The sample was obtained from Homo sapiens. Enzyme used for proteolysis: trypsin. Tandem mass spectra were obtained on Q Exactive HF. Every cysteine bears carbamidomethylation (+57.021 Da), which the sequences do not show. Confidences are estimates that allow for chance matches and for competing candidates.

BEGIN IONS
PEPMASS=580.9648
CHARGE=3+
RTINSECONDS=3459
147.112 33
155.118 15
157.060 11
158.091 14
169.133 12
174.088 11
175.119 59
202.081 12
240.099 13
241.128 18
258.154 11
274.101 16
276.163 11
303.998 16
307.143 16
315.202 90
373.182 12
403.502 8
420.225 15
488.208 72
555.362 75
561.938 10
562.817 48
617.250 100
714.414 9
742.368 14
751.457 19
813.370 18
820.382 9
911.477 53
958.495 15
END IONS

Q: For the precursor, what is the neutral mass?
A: First m/z − 1.00728, then × 3: 1739.873 Da.

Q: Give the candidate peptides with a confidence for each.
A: TRDDEPVCGRPLGIR
Probability correct: 99%
Close rivals: none

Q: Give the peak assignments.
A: b5 (617.250) | y5 (555.362) | b4 (488.208) | y1 (175.119) | y8-NH3 (911.477) | y10++ (562.817) | y7-NH3 (751.457) | b2-NH3 (241.128) | b7 (813.370) | y1-NH3 (158.091) | y13++ (742.368) | b3 (373.182) | b2 (258.154)

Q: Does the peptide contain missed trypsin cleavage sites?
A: It contains 1, located after R2.

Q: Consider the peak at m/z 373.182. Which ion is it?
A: The peak at m/z 373.182 belongs to b3, i.e. the first 3 residues (TRD), charge 1+.

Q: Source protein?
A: Adipocyte plasma membrane-associated protein (APMAP, Q9HDC9), residues 142 to 156.